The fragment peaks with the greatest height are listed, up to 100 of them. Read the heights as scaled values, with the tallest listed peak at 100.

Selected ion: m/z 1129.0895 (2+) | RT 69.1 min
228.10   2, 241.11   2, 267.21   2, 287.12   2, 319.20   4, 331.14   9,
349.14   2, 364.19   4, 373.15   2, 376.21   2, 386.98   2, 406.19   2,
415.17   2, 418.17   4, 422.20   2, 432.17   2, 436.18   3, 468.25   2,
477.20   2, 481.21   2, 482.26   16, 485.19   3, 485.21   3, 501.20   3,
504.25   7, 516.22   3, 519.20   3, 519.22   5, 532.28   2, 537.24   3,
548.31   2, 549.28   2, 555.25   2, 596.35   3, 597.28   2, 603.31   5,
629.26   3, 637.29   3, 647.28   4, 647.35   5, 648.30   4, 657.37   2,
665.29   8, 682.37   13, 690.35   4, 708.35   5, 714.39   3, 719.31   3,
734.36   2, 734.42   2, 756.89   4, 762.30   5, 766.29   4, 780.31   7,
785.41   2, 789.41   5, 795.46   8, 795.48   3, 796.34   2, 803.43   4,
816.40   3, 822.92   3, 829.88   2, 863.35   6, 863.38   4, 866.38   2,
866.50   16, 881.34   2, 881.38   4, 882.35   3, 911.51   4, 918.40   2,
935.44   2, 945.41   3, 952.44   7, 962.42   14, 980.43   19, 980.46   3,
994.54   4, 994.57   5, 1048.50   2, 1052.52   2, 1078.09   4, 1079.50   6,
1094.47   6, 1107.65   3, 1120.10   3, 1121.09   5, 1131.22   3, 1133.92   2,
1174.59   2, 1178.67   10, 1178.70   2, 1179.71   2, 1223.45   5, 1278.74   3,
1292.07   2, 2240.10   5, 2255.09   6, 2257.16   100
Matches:
1. GGFSSTQDTVVALQALSLYATK	0.99
Mods: none; Formula: C100H161N25O34; Explained intensity: 56%; Bonds covered: 13 of 21; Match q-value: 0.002; Observed mass: 2256.164 Da; Cleavage: one end was not made by the enzyme; Residues whose order the peaks leave open: G1-S4, T9-V10, S17-L18, Y19-K22
Peak annotations: 331.14 -> b(4)-H2O+, 349.14 -> b(4)+, 418.17 -> b(5)-H2O+, 432.17 -> int(STQD), 436.18 -> b(5)+, 482.26 -> y(4)+, 519.22 -> b(6)-H2O+, 537.24 -> b(6)+, 637.29 -> a(7)+, 647.28 -> b(7)-H2O+, 665.29 -> b(7)+, 682.37 -> y(6)+, 762.30 -> b(8)-H2O+, 780.31 -> b(8)+, 795.46 -> y(7)+, 863.35 -> b(9)-H2O+, 866.50 -> y(8)+, 911.51 -> y(17)++, 952.44 -> a(10)+, 962.42 -> b(10)-H2O+, 980.43 -> b(10)+, 994.57 -> y(9)+, 1079.50 -> b(11)+, 1107.65 -> y(10)+, 1120.10 -> p-H2O++, 1178.67 -> y(11)+, 2257.16 -> p+

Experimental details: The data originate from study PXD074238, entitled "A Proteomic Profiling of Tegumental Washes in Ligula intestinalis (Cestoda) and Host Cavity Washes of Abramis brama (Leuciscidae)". Sample conditions: extract: PBS wash with protease inhibitors. Enzyme: trypsin. Run on timsTOF Pro.